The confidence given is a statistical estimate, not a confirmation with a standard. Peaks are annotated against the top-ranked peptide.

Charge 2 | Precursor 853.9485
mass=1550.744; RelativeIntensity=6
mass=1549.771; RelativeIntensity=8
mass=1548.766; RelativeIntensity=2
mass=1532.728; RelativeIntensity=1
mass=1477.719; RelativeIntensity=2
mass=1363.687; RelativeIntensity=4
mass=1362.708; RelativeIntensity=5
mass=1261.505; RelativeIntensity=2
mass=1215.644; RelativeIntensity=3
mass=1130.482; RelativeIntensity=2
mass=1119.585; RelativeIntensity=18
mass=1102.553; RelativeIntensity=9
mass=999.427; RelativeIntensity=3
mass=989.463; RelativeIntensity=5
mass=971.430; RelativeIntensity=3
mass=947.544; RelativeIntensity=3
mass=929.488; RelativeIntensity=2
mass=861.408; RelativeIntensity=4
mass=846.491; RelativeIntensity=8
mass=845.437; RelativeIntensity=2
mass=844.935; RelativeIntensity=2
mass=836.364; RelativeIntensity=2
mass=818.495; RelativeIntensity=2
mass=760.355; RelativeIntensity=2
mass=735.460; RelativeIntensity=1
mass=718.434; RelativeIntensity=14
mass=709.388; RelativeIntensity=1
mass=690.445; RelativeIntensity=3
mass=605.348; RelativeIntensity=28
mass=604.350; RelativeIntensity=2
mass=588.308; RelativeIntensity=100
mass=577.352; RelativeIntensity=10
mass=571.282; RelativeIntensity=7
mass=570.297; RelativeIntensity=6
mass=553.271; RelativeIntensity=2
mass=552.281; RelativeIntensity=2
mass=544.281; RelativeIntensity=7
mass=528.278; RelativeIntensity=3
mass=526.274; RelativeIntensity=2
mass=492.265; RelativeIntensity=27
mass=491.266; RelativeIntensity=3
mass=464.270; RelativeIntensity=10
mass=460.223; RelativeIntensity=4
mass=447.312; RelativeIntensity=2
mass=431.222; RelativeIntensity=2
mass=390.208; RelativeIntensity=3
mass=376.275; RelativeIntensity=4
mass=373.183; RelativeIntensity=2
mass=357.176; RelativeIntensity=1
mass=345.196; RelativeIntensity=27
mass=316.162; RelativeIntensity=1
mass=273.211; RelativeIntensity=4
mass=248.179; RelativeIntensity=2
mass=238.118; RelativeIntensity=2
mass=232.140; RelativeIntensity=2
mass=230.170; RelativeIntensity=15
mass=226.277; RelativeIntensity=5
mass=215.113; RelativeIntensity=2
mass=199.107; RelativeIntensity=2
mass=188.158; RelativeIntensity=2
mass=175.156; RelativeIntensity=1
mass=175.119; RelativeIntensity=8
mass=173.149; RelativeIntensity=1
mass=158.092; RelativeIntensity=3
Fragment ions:
m/z 158.092: y1-NH3
m/z 175.119: y1
m/z 199.107: PT internal
m/z 215.113: y2-NH3
m/z 230.170: intact tag
m/z 232.140: y2
m/z 316.162: y3-NH3
m/z 345.196: b1
m/z 357.176: PTGT internal
m/z 373.183: y4-NH3
m/z 390.208: y4
m/z 464.270: a2
m/z 492.265: b2
m/z 570.297: y6-H2O
m/z 571.282: y6-NH3
m/z 577.352: a3
m/z 588.308: y6
m/z 605.348: b3
m/z 718.434: b4
m/z 760.355: y8
m/z 818.495: a5
m/z 844.935: precursor-H2O++
m/z 845.437: precursor-NH3++
m/z 846.491: b5
m/z 861.408: y9
m/z 947.544: b6
m/z 989.463: y10
m/z 1102.553: y11
m/z 1119.585: b8
m/z 1215.644: y12
m/z 1362.708: y13
ID: [+229.1629]-DFIIQTGDPTGTGR
Assignment confidence: near certain, 99%
Calculated monoisotopic mass: 1705.8838 Da
Share of listed intensity explained: 78%
Protein: Peptidyl-prolyl cis-trans isomerase-like 4 (PPIL4, Q8WUA2)
Location: 48-61
Species: Homo sapiens
Observed mass: 1705.882 Da
Residues the ladder does not order: G7-D8, P9-T10, G11-T12

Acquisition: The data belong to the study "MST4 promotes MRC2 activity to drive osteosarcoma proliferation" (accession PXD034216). The sample is from Homo sapiens. Peptides were generated by digestion with trypsin. For these measurements the instrument was Orbitrap Fusion and fragmentation was done by HCD.